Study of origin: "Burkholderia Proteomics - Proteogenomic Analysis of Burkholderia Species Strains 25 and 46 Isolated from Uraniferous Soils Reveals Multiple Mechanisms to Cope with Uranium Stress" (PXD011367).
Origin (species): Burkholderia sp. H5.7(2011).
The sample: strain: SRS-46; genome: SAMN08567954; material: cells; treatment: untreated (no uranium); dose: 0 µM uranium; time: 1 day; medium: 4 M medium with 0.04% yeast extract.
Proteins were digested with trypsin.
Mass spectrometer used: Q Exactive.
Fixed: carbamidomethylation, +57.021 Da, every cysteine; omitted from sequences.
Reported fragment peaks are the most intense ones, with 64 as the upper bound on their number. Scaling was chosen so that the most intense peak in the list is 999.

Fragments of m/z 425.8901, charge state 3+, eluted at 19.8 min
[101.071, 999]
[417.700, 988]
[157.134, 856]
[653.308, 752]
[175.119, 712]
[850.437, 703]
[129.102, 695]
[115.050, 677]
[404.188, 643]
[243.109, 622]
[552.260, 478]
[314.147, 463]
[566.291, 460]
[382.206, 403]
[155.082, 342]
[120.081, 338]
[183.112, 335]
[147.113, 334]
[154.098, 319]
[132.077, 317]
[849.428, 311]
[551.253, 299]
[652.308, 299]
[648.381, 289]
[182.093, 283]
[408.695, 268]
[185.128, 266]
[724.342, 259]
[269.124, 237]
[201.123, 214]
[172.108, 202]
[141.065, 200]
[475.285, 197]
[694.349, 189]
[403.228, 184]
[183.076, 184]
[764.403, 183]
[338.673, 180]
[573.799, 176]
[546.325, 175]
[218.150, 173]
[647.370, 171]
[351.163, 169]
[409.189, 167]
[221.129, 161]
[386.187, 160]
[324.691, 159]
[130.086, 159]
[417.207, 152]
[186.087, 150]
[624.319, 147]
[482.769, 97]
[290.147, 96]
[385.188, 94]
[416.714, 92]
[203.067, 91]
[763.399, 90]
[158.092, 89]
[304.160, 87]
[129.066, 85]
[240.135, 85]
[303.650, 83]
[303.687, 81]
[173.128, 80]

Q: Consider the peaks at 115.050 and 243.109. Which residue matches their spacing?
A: The gap is 128.059, which matches glutamine (Q), residue mass 128.059.

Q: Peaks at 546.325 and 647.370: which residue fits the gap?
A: For a gap of 101.045, the match is threonine (T), with residue mass 101.048.

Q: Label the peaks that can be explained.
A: 147.11 is y1 | 218.15 is y2 | 475.29 is y4 | 546.33 is y5 | 647.37 is y6 | 849.43 is y8 | 115.05 is b2 | 243.11 is b3 | 314.15 is b4 | 129.10 is y1-18 | 130.09 is y1-17 | 201.12 is y2-17 | 101.07 is immonium Q

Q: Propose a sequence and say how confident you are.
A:
  GGQAISDTAEKAK | secure, 99%

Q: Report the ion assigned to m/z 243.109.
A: The ion b3 accounts for m/z 243.109: the first 3 residues (GGQ), charge 1+.

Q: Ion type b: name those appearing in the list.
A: b2, b3 and b4.